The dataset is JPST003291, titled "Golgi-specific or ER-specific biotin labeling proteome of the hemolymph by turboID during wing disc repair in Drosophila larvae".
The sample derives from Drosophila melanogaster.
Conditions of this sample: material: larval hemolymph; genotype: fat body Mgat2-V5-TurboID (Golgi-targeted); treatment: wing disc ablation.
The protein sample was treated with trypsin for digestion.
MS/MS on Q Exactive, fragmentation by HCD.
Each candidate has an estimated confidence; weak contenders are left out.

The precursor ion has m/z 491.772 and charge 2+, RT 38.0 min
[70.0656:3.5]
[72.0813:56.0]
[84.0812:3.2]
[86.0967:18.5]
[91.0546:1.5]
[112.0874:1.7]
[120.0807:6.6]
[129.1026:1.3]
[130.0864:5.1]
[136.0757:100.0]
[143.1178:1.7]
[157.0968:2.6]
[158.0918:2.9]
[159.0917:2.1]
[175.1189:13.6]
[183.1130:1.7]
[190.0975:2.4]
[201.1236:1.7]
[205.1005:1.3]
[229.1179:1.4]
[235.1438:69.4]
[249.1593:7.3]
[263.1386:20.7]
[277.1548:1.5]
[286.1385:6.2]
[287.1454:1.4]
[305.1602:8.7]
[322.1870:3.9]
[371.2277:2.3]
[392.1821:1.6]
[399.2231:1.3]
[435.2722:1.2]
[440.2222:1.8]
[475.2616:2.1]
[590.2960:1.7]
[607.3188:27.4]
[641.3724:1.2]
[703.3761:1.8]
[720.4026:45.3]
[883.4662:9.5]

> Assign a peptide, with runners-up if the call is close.
1. VYLDGLFR 0.99

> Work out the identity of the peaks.
72.0813 -> immonium V, 86.0967 -> immonium L/I, 112.0874 -> immonium R-NH3, 120.0807 -> immonium F, 136.0757 -> immonium Y, 158.0918 -> y1-NH3+, 175.1189 -> y1+, 201.1236 -> int LD-CO, 229.1179 -> int LD, 235.1438 -> a2+, 249.1593 -> int YL-CO, 263.1386 -> b2+, 277.1548 -> int YL, 286.1385 -> int LDG, 305.1602 -> y2-NH3+, 322.1870 -> y2+, 392.1821 -> int YLD, 399.2231 -> int LDGL, 435.2722 -> y3+, 475.2616 -> y4-NH3+, 590.2960 -> y5-NH3+, 607.3188 -> y5+, 703.3761 -> y6-NH3+, 720.4026 -> y6+, 883.4662 -> y7+

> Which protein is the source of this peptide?
Apolipophorins (apolpp, Q9V496), residues 356 to 363 (other genes whose proteins hold it: 1).

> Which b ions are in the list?
b2.